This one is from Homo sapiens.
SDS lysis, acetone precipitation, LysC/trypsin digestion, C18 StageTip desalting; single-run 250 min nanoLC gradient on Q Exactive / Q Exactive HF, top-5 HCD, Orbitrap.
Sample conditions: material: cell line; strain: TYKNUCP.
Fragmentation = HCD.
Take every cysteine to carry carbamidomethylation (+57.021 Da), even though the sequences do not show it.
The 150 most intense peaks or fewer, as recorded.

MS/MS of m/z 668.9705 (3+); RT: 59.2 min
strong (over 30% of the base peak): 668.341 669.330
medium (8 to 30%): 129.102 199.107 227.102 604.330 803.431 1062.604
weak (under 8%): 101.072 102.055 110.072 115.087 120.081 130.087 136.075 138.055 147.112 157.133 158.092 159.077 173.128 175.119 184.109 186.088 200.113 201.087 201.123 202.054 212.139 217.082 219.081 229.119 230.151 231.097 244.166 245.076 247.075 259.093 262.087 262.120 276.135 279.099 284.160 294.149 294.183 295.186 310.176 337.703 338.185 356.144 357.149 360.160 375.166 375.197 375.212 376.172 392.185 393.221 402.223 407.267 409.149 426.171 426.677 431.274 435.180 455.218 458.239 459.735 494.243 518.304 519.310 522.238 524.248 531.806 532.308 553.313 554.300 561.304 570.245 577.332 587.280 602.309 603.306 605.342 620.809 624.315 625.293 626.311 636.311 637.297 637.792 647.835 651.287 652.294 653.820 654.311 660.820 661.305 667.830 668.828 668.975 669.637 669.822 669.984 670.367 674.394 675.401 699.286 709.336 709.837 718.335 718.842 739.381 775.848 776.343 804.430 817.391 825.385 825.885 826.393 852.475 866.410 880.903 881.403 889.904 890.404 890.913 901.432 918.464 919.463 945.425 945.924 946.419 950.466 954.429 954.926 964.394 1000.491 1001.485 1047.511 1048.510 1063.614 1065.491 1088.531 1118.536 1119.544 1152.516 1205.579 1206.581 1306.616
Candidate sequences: {"PEEVDETSAEDEGVSQRK": "99%"}
Molecular formula: C80H129N23O37; Error: -1.1 ppm; Share of listed intensity explained: 32%; Bonds covered: 15 of 17; Protein match: Chloride intracellular channel protein 1 (CLIC1, O00299); Taxon: Homo sapiens; Precursor neutral mass: 2003.890 Da; Order not fixed by the main ion series: G13-V14, Q16-R17
Peak annotations: y7 at 803.431, b2 at 227.102, a2 at 199.107, y1-H2O at 129.102, b3 at 356.144, y4 at 518.304, prec+++ at 668.975, y6 at 674.394, y1 at 147.112, imm. E at 102.055, y16++ isotope at 890.404, y16++ at 889.904, y8 at 918.464, y14++ at 775.848, y17++ at 954.429, y15++ at 825.385, y7 isotope at 804.430, y10 at 1118.536, y17++ isotope at 954.926, y14++ isotope at 776.343, y9 at 1047.511, b4 at 455.218, y13++ at 718.335, b5 at 570.245, y7++ at 402.223, y15++ isotope at 825.885, y16-H2O++ at 880.903, y16++ 2nd isotope at 890.913, y12++ at 653.820, y8 isotope at 919.463, y6++ at 337.703, y11 at 1205.579, y4 isotope at 519.310, y1-NH3 at 130.087, y9 isotope at 1048.510, b6 at 699.286, y13-H2O++ at 709.336, y15++ 2nd isotope at 826.393, y6 isotope at 675.401, y13++ isotope at 718.842, y17-H2O++ at 945.425, b3 isotope at 357.149, y17-H2O++ isotope at 945.924, y7-H2O++ at 393.221, y17-H2O++ 2nd isotope at 946.419, y16-H2O++ isotope at 881.403, y11 isotope at 1206.581, y8++ at 459.735, imm. Q at 101.072, y9++ at 524.248, y10 isotope at 1119.544, y12 at 1306.616, y13-H2O++ isotope at 709.837, a2 isotope at 200.113, y8-NH3 at 901.432, y3 at 431.274